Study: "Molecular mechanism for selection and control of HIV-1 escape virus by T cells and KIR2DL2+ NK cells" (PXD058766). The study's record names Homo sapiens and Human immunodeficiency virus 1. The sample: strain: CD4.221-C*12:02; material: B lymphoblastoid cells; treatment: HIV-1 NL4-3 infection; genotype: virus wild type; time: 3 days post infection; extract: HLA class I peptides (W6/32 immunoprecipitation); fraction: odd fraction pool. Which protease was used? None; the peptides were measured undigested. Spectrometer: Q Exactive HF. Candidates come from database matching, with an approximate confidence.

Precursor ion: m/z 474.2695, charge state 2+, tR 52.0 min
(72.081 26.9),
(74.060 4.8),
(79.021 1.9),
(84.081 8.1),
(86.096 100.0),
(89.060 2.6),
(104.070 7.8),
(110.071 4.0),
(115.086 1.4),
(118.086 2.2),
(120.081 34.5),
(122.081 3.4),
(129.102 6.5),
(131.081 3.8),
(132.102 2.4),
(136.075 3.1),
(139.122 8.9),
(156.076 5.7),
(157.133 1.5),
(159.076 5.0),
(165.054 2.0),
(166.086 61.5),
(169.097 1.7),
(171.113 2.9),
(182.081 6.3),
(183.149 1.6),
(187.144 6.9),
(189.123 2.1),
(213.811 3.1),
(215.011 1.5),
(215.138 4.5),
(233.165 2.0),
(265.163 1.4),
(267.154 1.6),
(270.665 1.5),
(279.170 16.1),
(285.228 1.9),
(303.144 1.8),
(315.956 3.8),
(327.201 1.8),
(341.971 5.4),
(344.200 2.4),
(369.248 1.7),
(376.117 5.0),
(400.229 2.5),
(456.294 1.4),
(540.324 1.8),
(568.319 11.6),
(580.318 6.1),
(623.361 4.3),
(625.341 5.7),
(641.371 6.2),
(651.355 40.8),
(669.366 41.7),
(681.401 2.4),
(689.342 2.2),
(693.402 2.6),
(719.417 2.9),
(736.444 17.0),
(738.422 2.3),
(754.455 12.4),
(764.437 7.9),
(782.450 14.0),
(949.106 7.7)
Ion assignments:
immonium L/I	86.096
y1	166.086
b7	669.366
b7-H2O	651.355
immonium F	120.081
y2	279.170
b8	782.450
a8	754.455
b6	568.319
b8-H2O	764.437
internal TL-CO	187.144
a7	641.371
immonium T	74.060
internal TL	215.138
b4	400.229
a6	540.324
internal PA	169.097
a2	115.086
Proposed peptide: AARTPATLF
Estimated confidence: 99%
Modified residues: none
Elemental formula: C43H70N12O12
Monoisotopic mass: 946.5236 Da
Mass error: +0.9 ppm
Matched intensity: 65%
Bond coverage: 4 of 8
Measured neutral mass: 946.524 Da
Residues the ladder does not order: A1-T4, P5-A6